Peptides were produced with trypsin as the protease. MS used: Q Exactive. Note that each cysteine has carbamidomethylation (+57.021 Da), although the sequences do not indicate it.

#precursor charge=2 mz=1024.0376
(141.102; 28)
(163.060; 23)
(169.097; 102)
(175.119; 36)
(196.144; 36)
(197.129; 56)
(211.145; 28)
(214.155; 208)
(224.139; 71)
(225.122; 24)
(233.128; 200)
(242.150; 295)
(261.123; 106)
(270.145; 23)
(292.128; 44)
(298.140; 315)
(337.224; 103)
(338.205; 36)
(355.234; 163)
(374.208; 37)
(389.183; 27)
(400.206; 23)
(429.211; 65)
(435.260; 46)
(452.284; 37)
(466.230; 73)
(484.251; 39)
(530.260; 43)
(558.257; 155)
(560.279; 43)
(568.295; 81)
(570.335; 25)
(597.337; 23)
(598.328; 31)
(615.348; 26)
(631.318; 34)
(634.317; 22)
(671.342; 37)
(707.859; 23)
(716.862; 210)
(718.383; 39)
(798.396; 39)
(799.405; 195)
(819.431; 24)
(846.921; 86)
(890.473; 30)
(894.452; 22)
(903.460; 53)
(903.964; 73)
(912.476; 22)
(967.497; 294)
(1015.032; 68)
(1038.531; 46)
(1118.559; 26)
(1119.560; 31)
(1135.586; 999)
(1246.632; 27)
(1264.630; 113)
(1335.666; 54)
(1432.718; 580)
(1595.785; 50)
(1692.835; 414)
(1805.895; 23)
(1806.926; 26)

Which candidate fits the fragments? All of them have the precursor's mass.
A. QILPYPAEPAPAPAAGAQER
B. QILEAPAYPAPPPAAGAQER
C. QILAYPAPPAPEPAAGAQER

Option A. Ion types: b and y; matched: 23 for A, 10 for B and 10 for C.

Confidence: 99%
Labelled peaks: 175.119 -> y1 | 560.279 -> y5 | 631.318 -> y6 | 799.405 -> y8 | 967.497 -> y10 | 484.251 -> y10^2 | 1038.531 -> y11 | 1135.586 -> y12 | 568.295 -> y12^2 | 1264.630 -> y13 | 1335.666 -> y14 | 1432.718 -> y15 | 716.862 -> y15^2 | 1595.785 -> y16 | 798.396 -> y16^2 | 1692.835 -> y17 | 846.921 -> y17^2 | 903.460 -> y18^2 | 242.150 -> b2 | 355.234 -> b3 | 452.284 -> b4 | 615.348 -> b5 | 912.476 -> b8 | 1118.559 -> y12-NH3 | 707.859 -> y15-H2O^2 | 894.452 -> y18-H2O^2 | 224.139 -> b2-H2O | 225.122 -> b2-NH3 | 337.224 -> b3-H2O | 338.205 -> b3-NH3 | 435.260 -> b4-NH3 | 597.337 -> b5-H2O | 598.328 -> b5-NH3 | 214.155 -> a2 | 1015.032 -> p-H2O^2 | 141.102 -> PA-CO internal | 169.097 -> PA internal | 211.145 -> LP internal | 233.128 -> PY-CO internal | 261.123 -> PY internal | 298.140 -> PAE internal | 374.208 -> LPY internal | 429.211 -> PYPA internal | 466.230 -> PAEPA internal | 558.257 -> PYPAE internal | 903.964 -> y18^2+i | 1119.560 -> y12-NH3+i